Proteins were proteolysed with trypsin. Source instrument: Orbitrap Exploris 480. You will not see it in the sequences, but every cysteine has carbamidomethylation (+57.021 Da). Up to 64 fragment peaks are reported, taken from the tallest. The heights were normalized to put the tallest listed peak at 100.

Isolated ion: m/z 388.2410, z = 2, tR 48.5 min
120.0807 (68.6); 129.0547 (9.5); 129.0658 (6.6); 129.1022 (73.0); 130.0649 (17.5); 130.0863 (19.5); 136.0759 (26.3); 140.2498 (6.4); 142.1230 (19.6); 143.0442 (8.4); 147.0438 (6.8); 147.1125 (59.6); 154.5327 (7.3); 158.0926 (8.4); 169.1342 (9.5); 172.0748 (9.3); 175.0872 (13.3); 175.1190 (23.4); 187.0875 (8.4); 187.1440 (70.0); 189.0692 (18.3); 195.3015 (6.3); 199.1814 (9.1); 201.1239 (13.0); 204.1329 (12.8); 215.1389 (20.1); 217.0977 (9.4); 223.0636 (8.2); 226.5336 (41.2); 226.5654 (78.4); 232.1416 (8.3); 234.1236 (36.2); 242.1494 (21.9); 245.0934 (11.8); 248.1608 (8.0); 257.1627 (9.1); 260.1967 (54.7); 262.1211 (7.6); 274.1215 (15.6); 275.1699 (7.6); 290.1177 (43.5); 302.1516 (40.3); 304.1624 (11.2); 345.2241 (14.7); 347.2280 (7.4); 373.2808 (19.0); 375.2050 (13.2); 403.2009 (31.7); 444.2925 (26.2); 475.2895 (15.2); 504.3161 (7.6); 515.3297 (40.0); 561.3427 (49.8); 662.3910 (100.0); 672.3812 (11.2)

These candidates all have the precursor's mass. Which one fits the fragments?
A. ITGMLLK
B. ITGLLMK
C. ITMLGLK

A = ITGMLLK.

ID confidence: 99%
Peak assignments:
y1: 147.1125
y2: 260.1967
y3: 373.2808
y4: 504.3161
y5: 561.3427
y6: 662.3910
b2: 215.1389
b4: 403.2009
y1-H2O: 129.1022
y1-NH3: 130.0863
a2: 187.1440
a4: 375.2050
internal TGM: 290.1177
internal GML: 302.1516